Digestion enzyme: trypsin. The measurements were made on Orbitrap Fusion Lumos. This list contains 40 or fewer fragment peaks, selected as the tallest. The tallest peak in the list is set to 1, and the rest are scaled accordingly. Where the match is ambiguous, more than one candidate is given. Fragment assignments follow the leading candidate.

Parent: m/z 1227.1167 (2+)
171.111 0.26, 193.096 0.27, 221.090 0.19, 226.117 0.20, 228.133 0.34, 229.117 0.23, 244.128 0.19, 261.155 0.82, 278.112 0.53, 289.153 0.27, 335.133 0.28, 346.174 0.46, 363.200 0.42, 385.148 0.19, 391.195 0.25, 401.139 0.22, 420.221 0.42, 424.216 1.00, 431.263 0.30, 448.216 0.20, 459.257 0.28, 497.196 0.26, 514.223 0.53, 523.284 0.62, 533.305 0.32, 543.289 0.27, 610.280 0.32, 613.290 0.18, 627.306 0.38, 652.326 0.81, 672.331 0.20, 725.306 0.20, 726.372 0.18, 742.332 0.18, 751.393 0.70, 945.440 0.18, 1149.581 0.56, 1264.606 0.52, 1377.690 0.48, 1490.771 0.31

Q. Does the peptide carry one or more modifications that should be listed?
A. Nope.

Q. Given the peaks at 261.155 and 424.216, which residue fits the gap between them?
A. Peak-to-peak difference 163.061; matches tyrosine (Y), residue mass 163.063.

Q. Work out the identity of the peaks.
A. {"261.155": "y2 +NK", "424.216": "y3 +Y", "523.284": "y4 +V", "652.326": "y5 +E", "751.393": "y6 +V", "1149.581": "y10", "1264.606": "y11 +D", "1377.690": "y12 +I", "1490.771": "y13 +I", "171.111": "b2 +GI", "228.133": "b3 +G", "391.195": "b4 +Y", "448.216": "b5 +G", "244.128": "y2-NH3", "543.289": "b6-H2O", "672.331": "b7-H2O", "945.440": "b9-H2O", "363.200": "a4", "420.221": "a5", "193.096": "internal GY-CO", "221.090": "internal GY", "229.117": "internal ID", "278.112": "internal YN", "401.139": "internal DGNN"}

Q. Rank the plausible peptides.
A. GIGYGIESWIIDGNNIVEVYNK [near certain, 99%]

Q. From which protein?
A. Dehydrogenase, E1 component (Fjoh_2840, A5FG15), residues 199 to 220.

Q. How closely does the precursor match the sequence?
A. The expected m/z is 1227.1210, making the error -3.5 ppm.